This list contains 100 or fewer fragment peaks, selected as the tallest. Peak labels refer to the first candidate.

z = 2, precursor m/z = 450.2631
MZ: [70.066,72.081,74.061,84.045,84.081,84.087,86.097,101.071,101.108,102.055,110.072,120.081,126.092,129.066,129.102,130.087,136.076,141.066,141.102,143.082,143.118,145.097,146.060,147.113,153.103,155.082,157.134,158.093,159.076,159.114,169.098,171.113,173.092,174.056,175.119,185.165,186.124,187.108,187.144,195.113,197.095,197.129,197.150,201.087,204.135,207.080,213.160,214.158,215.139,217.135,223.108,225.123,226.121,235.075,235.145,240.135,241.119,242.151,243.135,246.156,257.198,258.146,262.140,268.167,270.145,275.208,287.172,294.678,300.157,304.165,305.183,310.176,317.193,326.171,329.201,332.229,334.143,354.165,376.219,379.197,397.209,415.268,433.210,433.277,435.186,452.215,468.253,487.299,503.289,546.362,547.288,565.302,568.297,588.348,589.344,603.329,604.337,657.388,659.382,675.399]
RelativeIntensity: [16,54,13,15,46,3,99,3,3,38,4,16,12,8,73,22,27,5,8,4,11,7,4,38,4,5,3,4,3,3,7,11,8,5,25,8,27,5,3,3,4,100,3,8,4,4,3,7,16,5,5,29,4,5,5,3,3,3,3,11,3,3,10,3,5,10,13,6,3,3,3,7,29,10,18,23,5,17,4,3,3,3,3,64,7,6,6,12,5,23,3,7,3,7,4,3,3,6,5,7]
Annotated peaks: 147.113 y1+; 275.208 y2+; 332.229 y3+; 433.277 y4+; 546.362 y5+; 675.399 y6+; 225.123 b2+; 354.165 b3+; 568.297 b5+; 129.102 y1-H2O+; 130.087 y1-NH3+; 257.198 y2-H2O+; 415.268 y4-H2O+; 657.388 y6-H2O+; 329.201 y6-H2O++; 84.045 a1+; 197.129 a2+; 326.171 a3+; 287.172 internal-TGK; 74.061 Imm-T; 84.081 Imm-K-NH3; 86.097 Imm-L/I; 101.071 Imm-Q; 101.108 Imm-K; 102.055 Imm-E
Best hit: (-17.03)-QLEITGKK
Probability: 99%
Modified residues: cyclisation to pyroglutamate on the N-terminus; Molecular formula: C40H70N10O13; Monoisotopic mass: 898.5124 Da; Intensity explained: 55%; Precursor neutral mass: 898.512 Da

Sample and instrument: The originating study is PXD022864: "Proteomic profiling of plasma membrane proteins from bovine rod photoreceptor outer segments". The study's record names Bos taurus and Mus musculus. The sample: material: retina serial section; section number: 6. Cleavage enzyme: trypsin. Tandem mass spectra were obtained on Q Exactive HF by means of HCD fragmentation.